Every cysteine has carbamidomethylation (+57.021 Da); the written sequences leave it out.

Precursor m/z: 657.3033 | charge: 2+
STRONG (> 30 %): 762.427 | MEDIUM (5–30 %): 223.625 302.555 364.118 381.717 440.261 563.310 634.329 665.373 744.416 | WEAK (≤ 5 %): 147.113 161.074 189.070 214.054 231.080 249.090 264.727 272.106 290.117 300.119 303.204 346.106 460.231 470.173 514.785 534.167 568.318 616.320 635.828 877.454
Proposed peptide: GMTM(+15.99)DPPGAHGVK
Probability: 99%
PTMs: oxidation on M4 | Monoisotopic mass: 1312.5904 Da | Mass error: +1.3 ppm | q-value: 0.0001 | Protein: Aconitate hydratase (KK1_034738, A0A151RMM1) | Stretches of unproven order: G1-M2, G8-A9, G11-V12
Assignments:
- 147.113: y1
- 161.074: a2
- 189.070: b2
- 231.080: internal TM(+15.99)-H2O
- 249.090: internal TM(+15.99)
- 272.106: b3-H2O
- 290.117: b3
- 303.204: y3
- 346.106: internal TM(+15.99)D-H2O
- 364.118: internal TM(+15.99)D
- 381.717: y8++
- 440.261: y4
- 460.231: internal PPGAH
- 534.167: b5-H2O
- 568.318: y6
- 665.373: y7
- 762.427: y8
- 877.454: y9

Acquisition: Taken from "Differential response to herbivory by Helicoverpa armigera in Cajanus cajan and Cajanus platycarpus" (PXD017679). Origin (species): Cajanus cajan. Recorded for this sample: material: leaf. Digestion: trypsin. Instrument for these spectra: Q Exactive HF.